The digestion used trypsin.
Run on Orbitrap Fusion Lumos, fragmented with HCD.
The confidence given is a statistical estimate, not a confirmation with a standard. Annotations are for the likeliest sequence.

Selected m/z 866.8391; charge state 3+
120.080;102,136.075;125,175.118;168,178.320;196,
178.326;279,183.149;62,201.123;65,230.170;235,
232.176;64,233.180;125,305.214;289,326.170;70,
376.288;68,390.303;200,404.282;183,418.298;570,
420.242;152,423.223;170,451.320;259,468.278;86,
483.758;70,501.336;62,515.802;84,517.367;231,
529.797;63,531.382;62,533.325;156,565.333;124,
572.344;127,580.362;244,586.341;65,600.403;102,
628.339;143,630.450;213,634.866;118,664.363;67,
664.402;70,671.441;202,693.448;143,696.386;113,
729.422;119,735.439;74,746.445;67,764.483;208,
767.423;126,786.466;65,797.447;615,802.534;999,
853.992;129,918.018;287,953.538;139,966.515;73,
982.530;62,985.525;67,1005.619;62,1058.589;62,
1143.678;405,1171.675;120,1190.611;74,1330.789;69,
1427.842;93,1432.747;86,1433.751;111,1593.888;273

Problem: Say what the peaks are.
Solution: 451.320 y1+ +K(tmtpro); 580.362 y2+ +E; 693.448 y3+ +L; 764.483 y4+ +A; 1005.619 y6+ +LQ; 1330.789 y9+ +PLD; 1427.842 y10+ +P; 404.282 b1+ +(tmtpro)-V; 533.325 b2+ +E; 746.445 b4+ +GR; 1058.589 b8+; 529.797 b8++; 1171.675 b9+ +L; 586.341 b9++; 634.866 b10++ +P; 1593.888 b13+ +PLD; 797.447 b13++; 853.992 b14++ +L; 918.018 b15++ +Q; 953.538 b16++ +A; 729.422 b4-NH3+; 376.288 a1+; 1143.678 a9+; 326.170 int. PLD; 423.223 int. PPLD; 664.363 int. PPLDLQ; 305.214 whole tag

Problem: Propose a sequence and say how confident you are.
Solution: (tmtpro)-VEGRPGASLPPLDLQALEK(tmtpro), probability 99%